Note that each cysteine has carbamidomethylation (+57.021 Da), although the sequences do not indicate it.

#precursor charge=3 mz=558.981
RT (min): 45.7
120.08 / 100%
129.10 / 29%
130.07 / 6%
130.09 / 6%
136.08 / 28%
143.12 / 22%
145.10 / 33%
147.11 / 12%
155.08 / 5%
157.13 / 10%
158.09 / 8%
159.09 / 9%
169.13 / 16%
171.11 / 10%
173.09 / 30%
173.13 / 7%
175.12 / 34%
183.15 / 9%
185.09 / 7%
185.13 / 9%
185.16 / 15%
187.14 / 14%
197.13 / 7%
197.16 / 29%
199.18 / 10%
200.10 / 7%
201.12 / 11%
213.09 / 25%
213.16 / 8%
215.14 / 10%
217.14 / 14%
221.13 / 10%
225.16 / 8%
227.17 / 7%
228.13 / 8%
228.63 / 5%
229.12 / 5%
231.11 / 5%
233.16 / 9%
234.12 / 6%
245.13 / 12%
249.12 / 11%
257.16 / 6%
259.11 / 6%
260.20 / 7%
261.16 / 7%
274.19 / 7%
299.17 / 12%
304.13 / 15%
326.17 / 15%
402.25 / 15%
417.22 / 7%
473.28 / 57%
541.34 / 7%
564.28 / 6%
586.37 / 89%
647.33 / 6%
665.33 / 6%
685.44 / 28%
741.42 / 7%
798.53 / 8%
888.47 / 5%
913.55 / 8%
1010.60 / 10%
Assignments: y1 +R = 175.12 | y2 +V = 274.19 | y3 +Q = 402.25 | y4 +A = 473.28 | y5 +L = 586.37 | y6 +V = 685.44 | y8 +DL = 913.55 | y9 +P = 1010.60 | b2 +TA = 173.09 | b3 +M = 304.13 | b4 +L = 417.22 | b5 +F = 564.28 | b6 +T = 665.33 | y1-NH3 = 158.09 | y2-NH3 = 257.16 | y4-NH3^2 = 228.63 | b2-H2O = 155.08 | b6-H2O = 647.33 | a2 = 145.10 | internal LA-CO = 157.13 | internal PD-CO = 185.09 | internal LA = 185.13 | internal LV-CO = 185.16 | internal AQ = 200.10 | internal PD = 213.09 | internal LV = 213.16 | internal ML-CO = 217.14 | internal FT-CO = 221.13 | internal QV = 228.13 | internal FT-H2O = 231.11 | internal LF-CO = 233.16 | internal ML = 245.13 | internal FT = 249.12 | internal LF = 261.16 | internal AQV = 299.17 | internal PDL = 326.17 | F immonium = 120.08
Possible sequences:
#1 TAMLFTPDLVLAQVR	confident, 99%
Modified residues: none
Share of listed intensity explained: 69%
Cleavages seen: 12 of 14
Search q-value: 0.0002
Source protein: Unconventional myosin-Ia (MYO1A, P47807)
Position in protein: 599-613
Precursor neutral mass: 1673.921 Da

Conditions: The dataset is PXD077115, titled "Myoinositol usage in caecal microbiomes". Sample organism: Gallus gallus. Sample conditions: material: enrichment culture cell pellet from caecal digesta; treatment: 13C-labelled myo-inositol, 1 mM; dose: 1 mM; time: 8 hour incubation; medium: anaerobic minimal medium, 39 °C. The proteins underwent trypsin digestion. Spectra were recorded on Q Exactive HF using HCD fragmentation.